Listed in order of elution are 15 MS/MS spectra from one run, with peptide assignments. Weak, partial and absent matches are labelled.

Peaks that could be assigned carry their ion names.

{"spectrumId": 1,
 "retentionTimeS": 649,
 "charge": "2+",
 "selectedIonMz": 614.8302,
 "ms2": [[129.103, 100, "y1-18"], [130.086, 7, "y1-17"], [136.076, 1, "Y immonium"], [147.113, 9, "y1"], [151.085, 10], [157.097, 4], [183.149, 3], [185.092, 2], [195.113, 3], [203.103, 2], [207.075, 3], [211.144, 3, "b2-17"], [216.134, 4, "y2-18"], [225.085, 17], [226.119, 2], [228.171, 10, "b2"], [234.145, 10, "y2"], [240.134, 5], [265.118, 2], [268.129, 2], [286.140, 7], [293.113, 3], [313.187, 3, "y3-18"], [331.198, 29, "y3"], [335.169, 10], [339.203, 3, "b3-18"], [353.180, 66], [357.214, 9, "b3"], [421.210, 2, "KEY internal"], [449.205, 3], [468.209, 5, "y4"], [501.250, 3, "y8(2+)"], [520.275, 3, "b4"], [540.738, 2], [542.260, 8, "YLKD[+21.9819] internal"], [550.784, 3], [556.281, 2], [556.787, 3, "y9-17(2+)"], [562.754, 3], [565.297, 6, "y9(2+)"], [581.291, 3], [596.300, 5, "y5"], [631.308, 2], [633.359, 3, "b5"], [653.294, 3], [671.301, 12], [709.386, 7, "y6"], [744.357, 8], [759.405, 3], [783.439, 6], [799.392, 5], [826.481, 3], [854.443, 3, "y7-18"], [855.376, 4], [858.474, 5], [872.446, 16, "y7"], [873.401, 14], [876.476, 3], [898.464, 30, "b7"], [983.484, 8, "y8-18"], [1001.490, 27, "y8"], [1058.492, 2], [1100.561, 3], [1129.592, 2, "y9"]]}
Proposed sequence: VKEYLKDPSK with a sodium ion in place of a proton (+21.982 Da); the site is not settled (confidence 0.90)

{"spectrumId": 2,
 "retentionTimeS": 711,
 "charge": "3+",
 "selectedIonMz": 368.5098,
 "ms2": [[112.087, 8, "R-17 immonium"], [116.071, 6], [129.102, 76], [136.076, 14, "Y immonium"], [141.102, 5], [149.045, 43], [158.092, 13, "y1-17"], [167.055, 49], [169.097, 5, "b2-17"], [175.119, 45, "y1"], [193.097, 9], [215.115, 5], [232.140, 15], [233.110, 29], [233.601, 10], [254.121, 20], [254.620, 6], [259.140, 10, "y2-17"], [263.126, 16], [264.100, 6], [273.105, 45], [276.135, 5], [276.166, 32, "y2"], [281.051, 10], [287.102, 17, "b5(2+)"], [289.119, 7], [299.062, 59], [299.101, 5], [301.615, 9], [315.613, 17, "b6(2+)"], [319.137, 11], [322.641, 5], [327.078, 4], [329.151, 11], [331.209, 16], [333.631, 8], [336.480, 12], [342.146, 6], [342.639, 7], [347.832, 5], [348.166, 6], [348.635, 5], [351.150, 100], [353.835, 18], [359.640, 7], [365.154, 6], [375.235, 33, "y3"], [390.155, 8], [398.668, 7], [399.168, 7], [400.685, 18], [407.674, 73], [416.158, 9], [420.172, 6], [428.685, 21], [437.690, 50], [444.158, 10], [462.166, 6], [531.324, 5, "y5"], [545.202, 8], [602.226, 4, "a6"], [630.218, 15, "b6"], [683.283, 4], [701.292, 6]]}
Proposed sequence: GKGYEGVVTR with a calcium ion in place of two protons (+37.947 Da) (unlocalised) (confidence 0.90)

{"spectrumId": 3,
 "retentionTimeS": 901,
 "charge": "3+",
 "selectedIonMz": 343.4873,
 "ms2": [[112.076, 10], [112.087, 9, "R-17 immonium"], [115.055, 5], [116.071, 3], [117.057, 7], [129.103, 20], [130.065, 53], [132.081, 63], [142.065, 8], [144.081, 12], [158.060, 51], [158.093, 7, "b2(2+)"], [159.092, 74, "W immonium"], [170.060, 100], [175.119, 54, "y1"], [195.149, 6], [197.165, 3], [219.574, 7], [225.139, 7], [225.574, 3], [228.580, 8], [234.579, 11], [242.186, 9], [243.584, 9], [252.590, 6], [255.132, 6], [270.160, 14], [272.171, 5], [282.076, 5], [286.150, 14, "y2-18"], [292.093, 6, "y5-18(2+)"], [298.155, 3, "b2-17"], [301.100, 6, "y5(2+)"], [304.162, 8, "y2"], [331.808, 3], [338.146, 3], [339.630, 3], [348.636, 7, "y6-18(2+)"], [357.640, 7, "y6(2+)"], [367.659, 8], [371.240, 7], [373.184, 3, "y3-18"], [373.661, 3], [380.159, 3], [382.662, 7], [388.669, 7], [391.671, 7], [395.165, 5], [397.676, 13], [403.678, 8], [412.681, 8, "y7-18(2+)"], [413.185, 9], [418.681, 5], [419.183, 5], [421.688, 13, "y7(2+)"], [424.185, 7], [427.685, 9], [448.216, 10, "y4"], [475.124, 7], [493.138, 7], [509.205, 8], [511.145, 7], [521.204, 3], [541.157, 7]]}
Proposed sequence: WKIDGSER plus a calcium ion in place of two protons (+37.947 Da), site not determined (confidence 0.90)

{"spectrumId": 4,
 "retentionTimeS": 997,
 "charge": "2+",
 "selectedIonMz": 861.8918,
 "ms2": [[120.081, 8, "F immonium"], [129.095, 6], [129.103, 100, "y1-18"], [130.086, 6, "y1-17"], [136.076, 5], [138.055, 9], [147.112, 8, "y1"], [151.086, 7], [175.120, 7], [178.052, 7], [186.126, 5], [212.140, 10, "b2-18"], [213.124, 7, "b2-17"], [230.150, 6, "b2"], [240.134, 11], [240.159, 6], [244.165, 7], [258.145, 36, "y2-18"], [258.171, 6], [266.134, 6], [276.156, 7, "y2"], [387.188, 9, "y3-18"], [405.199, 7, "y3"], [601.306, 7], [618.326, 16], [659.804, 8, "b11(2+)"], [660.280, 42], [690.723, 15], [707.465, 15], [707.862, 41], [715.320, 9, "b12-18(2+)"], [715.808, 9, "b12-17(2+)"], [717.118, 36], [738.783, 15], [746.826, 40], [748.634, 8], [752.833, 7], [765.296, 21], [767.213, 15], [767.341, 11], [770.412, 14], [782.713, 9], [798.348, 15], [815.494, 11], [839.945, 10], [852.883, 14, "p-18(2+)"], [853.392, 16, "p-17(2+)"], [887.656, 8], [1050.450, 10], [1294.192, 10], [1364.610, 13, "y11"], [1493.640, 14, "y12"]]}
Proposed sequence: KTEGEFFEAEKEEK + a sodium ion in place of a proton (+21.982 Da) (site open) (confidence 0.40)

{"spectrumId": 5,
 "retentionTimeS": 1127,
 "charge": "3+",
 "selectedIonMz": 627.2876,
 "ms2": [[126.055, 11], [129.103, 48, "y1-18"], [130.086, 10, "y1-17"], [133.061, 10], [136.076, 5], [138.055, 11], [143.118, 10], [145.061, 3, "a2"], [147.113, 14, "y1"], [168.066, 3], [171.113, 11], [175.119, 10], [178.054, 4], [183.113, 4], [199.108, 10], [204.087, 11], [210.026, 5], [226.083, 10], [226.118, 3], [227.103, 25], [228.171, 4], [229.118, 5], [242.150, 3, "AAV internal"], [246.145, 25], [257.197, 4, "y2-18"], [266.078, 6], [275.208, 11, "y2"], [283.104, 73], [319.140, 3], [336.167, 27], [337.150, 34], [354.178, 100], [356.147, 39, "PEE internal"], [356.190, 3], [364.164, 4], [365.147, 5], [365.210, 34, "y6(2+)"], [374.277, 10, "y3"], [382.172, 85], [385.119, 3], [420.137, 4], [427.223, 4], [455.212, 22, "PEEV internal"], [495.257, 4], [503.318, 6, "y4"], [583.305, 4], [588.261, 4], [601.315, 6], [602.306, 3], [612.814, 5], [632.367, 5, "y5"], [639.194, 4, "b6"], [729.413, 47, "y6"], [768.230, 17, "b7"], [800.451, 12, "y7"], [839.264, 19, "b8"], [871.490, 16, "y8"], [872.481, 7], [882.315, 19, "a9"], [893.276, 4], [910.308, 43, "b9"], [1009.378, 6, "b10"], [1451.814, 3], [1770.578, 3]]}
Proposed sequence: DGEEGEEAAVAAPEEVKK and a sodium ion in place of a proton (+21.982 Da), position not fixed by the fragments (confidence 0.90)
Organism: Arabidopsis thaliana

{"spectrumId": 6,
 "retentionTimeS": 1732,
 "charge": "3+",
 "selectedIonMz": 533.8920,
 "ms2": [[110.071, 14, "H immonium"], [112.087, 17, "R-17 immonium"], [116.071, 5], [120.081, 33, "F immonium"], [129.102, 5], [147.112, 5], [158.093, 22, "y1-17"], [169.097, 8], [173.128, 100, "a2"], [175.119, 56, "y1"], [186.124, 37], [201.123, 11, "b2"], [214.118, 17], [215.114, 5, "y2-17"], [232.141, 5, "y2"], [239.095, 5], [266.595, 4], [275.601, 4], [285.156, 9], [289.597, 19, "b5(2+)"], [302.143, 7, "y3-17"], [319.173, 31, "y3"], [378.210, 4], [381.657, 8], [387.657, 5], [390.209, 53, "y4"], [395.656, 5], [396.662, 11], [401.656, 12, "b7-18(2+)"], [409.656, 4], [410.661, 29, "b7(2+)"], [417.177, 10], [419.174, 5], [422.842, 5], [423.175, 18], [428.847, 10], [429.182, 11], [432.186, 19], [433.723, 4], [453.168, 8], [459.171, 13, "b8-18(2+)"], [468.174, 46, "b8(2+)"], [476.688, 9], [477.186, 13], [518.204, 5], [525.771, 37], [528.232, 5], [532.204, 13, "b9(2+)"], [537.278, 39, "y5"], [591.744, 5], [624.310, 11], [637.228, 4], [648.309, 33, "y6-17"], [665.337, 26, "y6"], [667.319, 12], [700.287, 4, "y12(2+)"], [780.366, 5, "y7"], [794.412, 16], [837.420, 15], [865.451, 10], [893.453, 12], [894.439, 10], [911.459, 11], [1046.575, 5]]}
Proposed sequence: SLDSHIEDQFASGR with a calcium ion in place of two protons (+37.947 Da) (unlocalised) (confidence 0.90)

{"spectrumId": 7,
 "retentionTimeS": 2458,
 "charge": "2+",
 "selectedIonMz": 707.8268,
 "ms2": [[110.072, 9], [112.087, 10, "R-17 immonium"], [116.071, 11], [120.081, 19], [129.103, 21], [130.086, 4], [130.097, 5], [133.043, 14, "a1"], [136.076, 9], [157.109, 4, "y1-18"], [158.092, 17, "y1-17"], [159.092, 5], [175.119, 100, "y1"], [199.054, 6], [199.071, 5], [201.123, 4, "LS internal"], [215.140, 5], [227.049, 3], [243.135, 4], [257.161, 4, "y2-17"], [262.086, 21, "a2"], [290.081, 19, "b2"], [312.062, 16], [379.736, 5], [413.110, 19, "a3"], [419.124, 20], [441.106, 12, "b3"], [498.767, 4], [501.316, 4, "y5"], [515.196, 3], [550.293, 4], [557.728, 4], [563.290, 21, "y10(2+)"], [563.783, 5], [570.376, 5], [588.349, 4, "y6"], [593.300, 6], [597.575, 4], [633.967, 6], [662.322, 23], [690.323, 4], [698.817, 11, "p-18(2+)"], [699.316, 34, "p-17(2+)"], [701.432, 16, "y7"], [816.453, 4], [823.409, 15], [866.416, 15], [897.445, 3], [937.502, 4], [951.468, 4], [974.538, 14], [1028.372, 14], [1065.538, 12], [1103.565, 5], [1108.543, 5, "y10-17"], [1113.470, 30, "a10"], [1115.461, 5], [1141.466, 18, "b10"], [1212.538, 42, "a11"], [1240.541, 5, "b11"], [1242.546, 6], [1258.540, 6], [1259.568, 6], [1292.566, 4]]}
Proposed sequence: C[+57.0215]EEIC[+57.0215]LSGGLVR with a sodium ion in place of a proton (+21.982 Da) (unlocalised) (confidence 0.90)

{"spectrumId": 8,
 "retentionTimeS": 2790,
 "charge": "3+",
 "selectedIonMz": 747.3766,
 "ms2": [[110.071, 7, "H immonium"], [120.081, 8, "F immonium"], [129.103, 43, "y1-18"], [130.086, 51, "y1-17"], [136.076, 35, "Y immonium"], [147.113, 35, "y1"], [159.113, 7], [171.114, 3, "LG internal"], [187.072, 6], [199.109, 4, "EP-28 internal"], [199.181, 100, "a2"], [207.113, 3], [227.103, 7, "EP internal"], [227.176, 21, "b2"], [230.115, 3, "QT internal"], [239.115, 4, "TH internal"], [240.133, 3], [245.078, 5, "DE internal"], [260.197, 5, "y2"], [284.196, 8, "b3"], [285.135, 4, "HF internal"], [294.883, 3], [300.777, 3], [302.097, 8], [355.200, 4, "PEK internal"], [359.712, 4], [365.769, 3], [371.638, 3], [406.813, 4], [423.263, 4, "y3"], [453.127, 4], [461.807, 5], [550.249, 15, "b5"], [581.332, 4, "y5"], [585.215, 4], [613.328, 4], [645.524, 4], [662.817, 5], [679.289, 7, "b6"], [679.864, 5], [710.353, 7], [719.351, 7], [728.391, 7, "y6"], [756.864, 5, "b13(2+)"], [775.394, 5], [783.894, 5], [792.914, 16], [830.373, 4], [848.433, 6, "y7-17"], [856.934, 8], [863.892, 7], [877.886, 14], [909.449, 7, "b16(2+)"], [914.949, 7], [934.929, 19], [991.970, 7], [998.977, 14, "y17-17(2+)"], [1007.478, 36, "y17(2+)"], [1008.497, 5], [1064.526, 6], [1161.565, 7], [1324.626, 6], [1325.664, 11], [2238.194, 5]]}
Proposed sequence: LLGEDEPEKLQTHFSAYIK and a sodium ion in place of a proton (+21.982 Da), position not fixed by the fragments (confidence 0.90)

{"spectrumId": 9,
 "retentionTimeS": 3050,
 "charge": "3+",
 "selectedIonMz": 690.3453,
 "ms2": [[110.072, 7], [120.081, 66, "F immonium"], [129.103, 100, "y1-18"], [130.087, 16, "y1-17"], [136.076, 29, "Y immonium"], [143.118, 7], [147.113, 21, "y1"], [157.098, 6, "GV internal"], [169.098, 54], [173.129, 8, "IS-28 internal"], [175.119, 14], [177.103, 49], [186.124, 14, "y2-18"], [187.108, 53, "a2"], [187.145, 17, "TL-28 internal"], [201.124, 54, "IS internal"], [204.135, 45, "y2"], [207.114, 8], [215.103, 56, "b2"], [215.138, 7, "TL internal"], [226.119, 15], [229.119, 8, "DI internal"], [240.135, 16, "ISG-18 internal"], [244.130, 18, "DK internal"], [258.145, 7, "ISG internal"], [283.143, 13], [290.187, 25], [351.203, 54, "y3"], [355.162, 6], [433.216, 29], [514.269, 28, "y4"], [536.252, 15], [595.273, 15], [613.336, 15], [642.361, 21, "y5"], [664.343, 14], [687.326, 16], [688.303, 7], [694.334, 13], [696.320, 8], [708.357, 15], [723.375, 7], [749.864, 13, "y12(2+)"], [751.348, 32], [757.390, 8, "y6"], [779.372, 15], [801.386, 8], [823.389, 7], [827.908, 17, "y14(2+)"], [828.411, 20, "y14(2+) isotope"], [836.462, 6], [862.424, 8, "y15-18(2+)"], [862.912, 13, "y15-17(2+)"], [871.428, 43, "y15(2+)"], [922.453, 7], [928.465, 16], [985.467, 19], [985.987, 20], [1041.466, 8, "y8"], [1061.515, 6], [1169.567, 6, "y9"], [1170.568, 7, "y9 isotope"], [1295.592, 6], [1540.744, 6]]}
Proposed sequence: VDISGVTLDKFDDKYFGK with a sodium ion in place of a proton (+21.982 Da) (unlocalised) (confidence 0.90)

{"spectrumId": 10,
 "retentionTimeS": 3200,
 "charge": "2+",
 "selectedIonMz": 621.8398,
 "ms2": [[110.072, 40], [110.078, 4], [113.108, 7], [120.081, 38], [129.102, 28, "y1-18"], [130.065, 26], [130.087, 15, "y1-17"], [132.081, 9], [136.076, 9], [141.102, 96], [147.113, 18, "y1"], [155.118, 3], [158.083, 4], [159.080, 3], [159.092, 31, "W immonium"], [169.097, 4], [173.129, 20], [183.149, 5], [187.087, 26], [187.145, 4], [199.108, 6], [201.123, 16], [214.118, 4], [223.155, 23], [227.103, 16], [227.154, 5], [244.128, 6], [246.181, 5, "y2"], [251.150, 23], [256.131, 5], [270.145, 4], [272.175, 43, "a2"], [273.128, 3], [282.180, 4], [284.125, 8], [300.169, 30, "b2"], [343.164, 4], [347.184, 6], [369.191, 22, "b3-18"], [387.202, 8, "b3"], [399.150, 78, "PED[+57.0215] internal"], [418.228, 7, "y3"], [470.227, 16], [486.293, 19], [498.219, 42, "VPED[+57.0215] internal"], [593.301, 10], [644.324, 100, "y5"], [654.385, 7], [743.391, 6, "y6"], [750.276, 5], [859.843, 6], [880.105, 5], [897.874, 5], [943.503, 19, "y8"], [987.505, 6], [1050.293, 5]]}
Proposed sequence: LWSLVPED[+57.0215]VK (confidence 0.70)

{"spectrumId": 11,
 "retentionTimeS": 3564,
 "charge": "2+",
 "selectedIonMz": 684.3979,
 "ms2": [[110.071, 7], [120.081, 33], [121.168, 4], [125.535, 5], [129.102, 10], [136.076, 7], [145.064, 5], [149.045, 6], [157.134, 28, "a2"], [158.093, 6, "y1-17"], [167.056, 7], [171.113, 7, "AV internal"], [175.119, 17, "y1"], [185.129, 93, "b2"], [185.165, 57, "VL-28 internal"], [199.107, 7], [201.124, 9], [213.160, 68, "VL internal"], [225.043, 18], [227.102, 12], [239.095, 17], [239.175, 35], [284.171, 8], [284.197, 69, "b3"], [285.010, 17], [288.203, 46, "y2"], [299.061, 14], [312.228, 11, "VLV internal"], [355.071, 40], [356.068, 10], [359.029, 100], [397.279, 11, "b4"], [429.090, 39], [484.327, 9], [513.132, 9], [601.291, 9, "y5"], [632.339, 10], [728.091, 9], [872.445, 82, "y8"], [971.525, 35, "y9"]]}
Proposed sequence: IAVLVGTIT[-18.0106]DDLR (confidence 0.35); alternatively IAVLVGTITD[-18.0106]DLR (confidence 0.25); alternatively IAVLVGTITDD[-18.0106]LR (confidence 0.25); alternatively IAVLVGT[-18.0106]ITDDLR (confidence 0.05)

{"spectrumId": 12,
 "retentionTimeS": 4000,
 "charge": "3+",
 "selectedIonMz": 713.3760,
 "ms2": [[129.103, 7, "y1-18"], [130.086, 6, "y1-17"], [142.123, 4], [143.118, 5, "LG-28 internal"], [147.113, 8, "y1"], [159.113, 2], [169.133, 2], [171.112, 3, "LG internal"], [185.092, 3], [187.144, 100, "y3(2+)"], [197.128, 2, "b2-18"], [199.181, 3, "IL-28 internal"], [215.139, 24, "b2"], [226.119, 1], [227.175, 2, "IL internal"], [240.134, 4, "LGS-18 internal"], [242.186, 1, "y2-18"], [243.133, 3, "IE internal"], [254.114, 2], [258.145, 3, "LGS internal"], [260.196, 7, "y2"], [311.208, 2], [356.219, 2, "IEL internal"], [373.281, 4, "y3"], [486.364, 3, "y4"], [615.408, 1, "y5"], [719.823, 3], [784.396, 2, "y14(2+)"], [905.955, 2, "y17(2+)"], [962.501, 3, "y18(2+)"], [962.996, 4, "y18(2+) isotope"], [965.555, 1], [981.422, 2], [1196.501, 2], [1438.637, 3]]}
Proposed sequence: TILGSVGAETEDSQIELLLK plus a sodium ion in place of a proton (+21.982 Da), site not determined (confidence 0.40)

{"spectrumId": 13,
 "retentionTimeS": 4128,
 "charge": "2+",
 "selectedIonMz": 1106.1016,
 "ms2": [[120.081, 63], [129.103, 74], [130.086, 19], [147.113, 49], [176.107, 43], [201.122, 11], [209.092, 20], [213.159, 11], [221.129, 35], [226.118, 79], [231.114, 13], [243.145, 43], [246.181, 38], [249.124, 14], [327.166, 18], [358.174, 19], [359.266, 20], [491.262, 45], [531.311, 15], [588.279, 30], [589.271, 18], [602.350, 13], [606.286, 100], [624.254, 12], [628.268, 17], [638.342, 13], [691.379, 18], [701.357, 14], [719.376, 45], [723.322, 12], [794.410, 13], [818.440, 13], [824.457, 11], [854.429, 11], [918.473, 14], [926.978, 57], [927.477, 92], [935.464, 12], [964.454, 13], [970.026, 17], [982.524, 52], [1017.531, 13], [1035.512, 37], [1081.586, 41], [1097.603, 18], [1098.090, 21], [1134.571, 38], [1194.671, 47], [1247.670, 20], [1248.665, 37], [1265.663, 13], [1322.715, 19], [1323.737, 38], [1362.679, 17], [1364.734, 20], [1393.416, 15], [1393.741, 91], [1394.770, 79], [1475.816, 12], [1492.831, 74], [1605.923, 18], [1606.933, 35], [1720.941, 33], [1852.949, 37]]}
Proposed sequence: unassigned

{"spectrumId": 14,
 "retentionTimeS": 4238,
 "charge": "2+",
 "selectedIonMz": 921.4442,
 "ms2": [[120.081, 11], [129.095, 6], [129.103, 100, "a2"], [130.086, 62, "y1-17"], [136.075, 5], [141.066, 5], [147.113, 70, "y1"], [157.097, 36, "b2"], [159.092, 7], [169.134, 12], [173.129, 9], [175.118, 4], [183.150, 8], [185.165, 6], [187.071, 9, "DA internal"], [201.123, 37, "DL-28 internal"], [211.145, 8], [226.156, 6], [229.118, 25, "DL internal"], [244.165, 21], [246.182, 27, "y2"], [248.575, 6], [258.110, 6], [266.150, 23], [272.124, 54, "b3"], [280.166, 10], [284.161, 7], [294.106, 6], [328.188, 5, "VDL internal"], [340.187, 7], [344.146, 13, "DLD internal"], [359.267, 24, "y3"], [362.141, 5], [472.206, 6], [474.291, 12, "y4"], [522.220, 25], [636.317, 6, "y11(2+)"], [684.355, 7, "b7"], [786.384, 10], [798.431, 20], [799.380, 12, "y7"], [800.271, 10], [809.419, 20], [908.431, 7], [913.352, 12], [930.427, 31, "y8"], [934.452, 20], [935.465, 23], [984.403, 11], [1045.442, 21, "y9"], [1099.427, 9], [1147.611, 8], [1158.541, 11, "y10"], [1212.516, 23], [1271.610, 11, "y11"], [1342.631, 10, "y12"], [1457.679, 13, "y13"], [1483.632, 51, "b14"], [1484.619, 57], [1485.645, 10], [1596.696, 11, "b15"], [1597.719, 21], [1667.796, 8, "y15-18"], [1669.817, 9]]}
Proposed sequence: GVDLDALLDMSTDDLVK + a sodium ion in place of a proton (+21.982 Da) (site open) (confidence 0.90)

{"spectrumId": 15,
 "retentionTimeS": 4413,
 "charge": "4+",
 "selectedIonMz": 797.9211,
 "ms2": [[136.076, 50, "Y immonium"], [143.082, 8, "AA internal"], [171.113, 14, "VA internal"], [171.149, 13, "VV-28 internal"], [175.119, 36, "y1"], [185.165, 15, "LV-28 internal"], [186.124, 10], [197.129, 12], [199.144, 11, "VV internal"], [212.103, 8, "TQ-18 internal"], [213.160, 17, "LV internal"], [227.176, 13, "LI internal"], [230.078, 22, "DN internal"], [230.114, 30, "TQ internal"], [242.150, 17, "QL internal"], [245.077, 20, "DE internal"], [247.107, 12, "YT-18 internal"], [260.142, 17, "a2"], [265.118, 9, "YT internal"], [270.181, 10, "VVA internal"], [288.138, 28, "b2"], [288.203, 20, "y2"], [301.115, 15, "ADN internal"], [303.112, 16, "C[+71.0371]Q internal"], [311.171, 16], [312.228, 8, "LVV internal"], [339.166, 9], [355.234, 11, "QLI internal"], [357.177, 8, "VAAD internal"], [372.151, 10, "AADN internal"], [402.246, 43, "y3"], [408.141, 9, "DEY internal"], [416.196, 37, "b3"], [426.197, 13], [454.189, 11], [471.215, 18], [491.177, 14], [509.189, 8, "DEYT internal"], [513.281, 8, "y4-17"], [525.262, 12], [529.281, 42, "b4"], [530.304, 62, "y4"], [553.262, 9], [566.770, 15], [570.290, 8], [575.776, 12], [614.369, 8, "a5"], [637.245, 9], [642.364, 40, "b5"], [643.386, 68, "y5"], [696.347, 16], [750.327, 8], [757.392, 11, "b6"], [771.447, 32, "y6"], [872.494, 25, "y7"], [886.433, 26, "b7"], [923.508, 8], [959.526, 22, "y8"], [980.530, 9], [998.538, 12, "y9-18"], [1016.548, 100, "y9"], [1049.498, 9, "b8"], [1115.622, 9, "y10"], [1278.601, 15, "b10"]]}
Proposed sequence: LC[+71.0371]QLIDEYTQILVVAADNVGSTQLQNIR (confidence 0.35); alternatively IC[+71.0371]QLIDEYTQILVVAADNVGSTQLQNIR (confidence 0.35)

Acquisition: Sample: Arabidopsis thaliana. Sample details: material: seedlings, 3 days old; strain: Col-0; genotype: pACTIN2::FLAG-eL18y transgenic; extract: anti-FLAG immunoprecipitate; method: in-gel digest, nanoLC-MS/MS Q Exactive. Enzymatic digestion was performed using trypsin. Dissociation method: HCD.